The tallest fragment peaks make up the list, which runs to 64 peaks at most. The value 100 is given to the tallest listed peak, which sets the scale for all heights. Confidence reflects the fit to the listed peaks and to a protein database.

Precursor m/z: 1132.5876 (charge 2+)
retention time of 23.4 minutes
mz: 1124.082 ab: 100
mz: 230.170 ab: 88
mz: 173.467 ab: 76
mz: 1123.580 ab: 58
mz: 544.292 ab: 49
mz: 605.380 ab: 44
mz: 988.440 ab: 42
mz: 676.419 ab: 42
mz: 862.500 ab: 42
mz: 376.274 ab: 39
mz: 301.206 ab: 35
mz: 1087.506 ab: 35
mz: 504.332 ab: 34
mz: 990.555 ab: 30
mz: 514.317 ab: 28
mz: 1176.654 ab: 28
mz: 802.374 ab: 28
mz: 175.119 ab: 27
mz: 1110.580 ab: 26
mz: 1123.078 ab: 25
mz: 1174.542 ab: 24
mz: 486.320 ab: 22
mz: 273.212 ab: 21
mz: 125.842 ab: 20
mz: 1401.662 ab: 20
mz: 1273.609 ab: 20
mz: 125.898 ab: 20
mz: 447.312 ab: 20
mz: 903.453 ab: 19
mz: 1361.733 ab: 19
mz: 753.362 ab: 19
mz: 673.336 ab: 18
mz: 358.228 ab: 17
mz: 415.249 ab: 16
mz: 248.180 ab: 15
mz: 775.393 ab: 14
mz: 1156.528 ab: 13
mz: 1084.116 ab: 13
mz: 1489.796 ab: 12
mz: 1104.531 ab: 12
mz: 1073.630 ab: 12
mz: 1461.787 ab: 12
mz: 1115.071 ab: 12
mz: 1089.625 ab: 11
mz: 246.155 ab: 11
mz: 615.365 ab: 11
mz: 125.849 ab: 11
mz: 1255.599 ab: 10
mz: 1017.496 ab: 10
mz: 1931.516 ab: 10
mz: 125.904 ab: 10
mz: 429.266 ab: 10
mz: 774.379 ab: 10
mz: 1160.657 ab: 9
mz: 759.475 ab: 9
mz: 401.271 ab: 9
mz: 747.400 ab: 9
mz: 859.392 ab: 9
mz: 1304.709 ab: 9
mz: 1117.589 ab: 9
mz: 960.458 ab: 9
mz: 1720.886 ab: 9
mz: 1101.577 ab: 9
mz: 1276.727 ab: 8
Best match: [TMT6plex]-AGGVTC[Carbamidomethyl]QGGSSSNLTSLVIAR - 90%
Elemental formula: C90[13C]4H163N28[15N]O33S
Precursor error: -8.2 ppm
Explained intensity: 43%
Cleavages seen: 14 of 20
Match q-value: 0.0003
From protein: Glutamate decarboxylase-like protein (CTHT_0017170, G0S2G7)
Location: 151-171
Taxon: Chaetomium thermophilum
Observed mass: 2263.161 Da
Residues whose order the peaks leave open: S12-L14, T15-I19
Peaks accounted for: {"1124.082": "p-NH3++", "230.170": "whole tag", "1123.580": "p-H2O++", "301.206": "b1+", "1087.506": "b10-NH3+", "514.317": "b4+", "175.119": "y1+", "1174.542": "b11-NH3+", "486.320": "a4+", "273.212": "a1+", "903.453": "b7+", "1361.733": "y14+", "358.228": "b2+", "415.249": "b3+", "775.393": "b6+", "1489.796": "y15+", "1104.531": "b10+", "1073.630": "y10+", "246.155": "y2+", "615.365": "b5+", "1017.496": "b9+", "1160.657": "y11+", "759.475": "y7+", "747.400": "a6+", "1304.709": "y13+"}
Another precursor seems to contribute: [TMT6plex]-AGADEEGEVSVQWATGAK[TMT6plex] (2+, m/z 1132.08): y1+ 376.274, b3+ 429.266, y2+ 447.312, y3+ 504.332, b4+ 544.292, y4+ 605.380, b5+ 673.336, y5+ 676.419, b6+ 802.374, b7+ 859.392, y6+ 862.500, b8+ 988.440, y7+ 990.555, y8+ 1089.625, y9+ 1176.654, b11+ 1273.609, b12+ 1401.662, y12+ 1461.787

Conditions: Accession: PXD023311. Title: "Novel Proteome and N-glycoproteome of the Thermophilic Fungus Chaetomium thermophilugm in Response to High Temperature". The sample is from Thermochaetoides thermophila. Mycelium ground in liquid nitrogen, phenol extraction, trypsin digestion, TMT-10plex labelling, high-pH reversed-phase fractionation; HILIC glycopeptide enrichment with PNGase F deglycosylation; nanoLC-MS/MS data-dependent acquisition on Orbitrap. Recorded for this sample: strain: CGMCC 3.17990; material: mycelium; medium: CCM medium; time: 3 days growth; temperature: 30, 50 and 55 °C mixed in one TMT set; fraction: 6. Enzymatic digestion was performed using trypsin. Mass spectrometer: Q Exactive Plus. Fragmentation method: HCD.